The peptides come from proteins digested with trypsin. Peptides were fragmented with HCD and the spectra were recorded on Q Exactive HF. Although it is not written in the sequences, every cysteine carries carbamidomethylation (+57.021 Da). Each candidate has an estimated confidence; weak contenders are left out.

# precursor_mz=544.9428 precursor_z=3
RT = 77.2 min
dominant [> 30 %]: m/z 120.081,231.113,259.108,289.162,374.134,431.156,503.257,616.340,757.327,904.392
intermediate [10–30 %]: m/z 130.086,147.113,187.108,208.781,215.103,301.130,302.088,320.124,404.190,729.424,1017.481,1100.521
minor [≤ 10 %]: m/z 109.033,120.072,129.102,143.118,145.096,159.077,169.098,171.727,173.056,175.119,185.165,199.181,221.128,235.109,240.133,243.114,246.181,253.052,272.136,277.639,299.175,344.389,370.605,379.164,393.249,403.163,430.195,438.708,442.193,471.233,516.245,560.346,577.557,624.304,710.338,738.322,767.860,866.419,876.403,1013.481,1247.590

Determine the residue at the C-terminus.
Arginine (R)

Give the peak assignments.
y1 +R 175.12
y2 +N 289.16
y3 +D 404.19
y4 +V 503.26
y5 +L 616.34
y6 +I 729.42
b2 +YH 301.13
b4 +GL 471.23
b7 +GND 757.33
b7++ 379.16
b8 +F 904.39
b9 +I 1017.48
y2-NH3 272.14
a8 876.40
internal-VD-CO 187.11
internal-VD 215.10
imm. F 120.08

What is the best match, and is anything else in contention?
YHGLGNDFILVDNR, high, 99%

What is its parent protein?
Diaminopimelate epimerase, chloroplastic (DAPF, Q9LFG2), residues 83 to 96; it is shared, with other genes numbering 3.

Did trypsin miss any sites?
Zero missed sites.

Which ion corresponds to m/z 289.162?
Peak at m/z 289.162, assigned y2: the last 2 residues (NR), charge 1+.

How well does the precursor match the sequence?
Computed m/z 544.9425, giving +0.6 ppm error.